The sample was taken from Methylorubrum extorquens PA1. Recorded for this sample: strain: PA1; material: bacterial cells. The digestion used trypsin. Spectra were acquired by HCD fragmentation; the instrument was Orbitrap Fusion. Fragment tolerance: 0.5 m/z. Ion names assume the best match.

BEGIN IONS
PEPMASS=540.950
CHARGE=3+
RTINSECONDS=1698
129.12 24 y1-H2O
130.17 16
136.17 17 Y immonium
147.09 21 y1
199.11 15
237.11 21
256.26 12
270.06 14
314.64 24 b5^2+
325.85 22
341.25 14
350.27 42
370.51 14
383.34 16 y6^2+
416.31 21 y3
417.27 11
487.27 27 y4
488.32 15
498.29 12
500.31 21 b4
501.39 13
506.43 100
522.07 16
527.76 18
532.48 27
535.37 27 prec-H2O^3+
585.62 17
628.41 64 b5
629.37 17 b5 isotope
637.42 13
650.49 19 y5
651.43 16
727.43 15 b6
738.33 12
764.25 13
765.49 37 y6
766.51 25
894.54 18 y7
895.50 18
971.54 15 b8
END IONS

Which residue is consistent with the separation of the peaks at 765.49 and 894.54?
Subtraction gives 129.05, which matches the residue mass of glutamate (E) (129.04).

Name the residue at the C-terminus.
The residue is lysine (K).

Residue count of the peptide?
Residue count: 13.

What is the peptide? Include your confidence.
1) VERDQVEDYALRK, 99%

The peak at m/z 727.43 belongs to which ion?
m/z 727.43 represents b6, namely the first 6 residues (VERDQV), charge 1+.